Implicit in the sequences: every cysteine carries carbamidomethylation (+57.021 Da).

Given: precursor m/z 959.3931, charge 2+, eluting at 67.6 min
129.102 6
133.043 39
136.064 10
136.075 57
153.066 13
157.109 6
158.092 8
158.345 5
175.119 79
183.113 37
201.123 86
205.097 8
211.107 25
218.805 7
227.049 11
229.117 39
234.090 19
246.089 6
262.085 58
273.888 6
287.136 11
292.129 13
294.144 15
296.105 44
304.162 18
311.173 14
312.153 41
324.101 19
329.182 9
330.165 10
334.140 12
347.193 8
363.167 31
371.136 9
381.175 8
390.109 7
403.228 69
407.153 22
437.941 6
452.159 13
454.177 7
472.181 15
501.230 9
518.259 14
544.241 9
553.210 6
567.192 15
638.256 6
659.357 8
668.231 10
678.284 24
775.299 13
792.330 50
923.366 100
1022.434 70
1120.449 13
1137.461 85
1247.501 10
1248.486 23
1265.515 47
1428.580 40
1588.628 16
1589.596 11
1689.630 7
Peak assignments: 923.366 is y7 | 201.123 is a2 | 1137.461 is y9 | 175.119 is y1 | 1022.434 is y8 | 403.228 is y3 | 262.085 is int TC | 136.075 is imm(Y) | 792.330 is y6 | 1265.515 is y10 | 296.105 is int CY-CO | 312.153 is b3-H2O | 1428.580 is y11 | 229.117 is b2 | 133.043 is imm(C(cam)) | 211.107 is b2-H2O | 678.284 is y5 | 1248.486 is y10-NH3 | 407.153 is int YQD | 324.101 is int CY | 234.090 is int TC-CO | 304.162 is y2 | 1588.628 is y12 | 472.181 is b4-H2O | 518.259 is y4 | 452.159 is int CYQ | 292.129 is int YQ | 775.299 is y6-NH3 | 287.136 is y2-NH3 | 330.165 is b3 | 1247.501 is y10-H2O | 501.230 is y4-NH3 | 158.092 is y1-NH3 | 390.109 is int NCD | 246.089 is int MN | 157.109 is y1-H2O | 553.210 is int TCYQ
Sequence: EVTCYQDVMNCDVER, probability 99%
Chemical formula: C76H120N22O30S3; Calculated monoisotopic mass: 1916.7703 Da; Precursor mass error: +0.7 ppm; Explained intensity: 80%; Cleavages seen: 13 of 14; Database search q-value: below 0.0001; Protein match: Glutamate-1-semialdehyde 2,1-aminomutase (hemL, B4EUE1); Order taken from the database: E1-V2

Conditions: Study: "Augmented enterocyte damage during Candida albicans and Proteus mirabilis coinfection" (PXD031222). Species listed for the study: Candida albicans and Proteus mirabilis HI4320. Experimental condition: strain: HI4320; medium: KBM cell culture medium; treatment: none (unconditioned medium); time: 5 h. enzyme=trypsin. Source instrument: Q Exactive HF.